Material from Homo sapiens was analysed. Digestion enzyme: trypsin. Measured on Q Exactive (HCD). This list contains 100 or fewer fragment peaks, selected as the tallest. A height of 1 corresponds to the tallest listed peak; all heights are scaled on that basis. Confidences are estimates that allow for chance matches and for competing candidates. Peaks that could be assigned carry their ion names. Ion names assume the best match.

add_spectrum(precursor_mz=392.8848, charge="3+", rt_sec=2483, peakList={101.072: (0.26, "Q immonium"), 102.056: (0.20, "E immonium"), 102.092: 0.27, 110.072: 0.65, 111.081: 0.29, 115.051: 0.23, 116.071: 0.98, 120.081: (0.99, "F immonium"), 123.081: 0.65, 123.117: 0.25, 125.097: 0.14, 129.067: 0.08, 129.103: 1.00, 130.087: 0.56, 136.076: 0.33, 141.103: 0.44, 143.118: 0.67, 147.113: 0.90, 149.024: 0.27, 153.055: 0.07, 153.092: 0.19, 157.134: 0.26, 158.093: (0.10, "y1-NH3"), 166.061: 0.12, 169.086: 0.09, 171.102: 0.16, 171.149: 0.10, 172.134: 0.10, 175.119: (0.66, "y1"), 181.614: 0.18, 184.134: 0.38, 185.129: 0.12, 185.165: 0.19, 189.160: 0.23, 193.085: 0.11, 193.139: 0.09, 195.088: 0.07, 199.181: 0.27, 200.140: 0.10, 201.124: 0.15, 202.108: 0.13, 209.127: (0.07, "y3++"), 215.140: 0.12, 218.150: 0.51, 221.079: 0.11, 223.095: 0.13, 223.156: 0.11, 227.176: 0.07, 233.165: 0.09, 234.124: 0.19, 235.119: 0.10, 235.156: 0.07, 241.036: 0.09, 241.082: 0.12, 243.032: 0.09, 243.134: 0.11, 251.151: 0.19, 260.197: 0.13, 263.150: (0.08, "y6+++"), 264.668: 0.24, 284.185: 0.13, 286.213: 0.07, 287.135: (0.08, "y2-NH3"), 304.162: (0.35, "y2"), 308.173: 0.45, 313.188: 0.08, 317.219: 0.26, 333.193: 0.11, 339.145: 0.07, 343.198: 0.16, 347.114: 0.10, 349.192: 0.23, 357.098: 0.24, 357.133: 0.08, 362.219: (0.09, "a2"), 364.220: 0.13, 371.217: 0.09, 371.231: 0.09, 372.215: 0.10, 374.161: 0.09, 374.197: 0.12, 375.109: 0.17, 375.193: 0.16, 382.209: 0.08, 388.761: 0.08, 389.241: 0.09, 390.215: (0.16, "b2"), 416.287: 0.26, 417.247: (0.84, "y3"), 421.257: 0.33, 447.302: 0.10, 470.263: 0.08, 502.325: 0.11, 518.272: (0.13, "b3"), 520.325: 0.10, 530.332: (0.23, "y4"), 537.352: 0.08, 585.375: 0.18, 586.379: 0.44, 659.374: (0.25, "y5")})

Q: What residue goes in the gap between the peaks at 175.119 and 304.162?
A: The spacing comes out at 129.043. That corresponds to glutamate (E), residue mass 129.043.

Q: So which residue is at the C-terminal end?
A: The residue is arginine (R).

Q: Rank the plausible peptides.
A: K[+114.0429]FQEILER
Reliability: near certain, 99%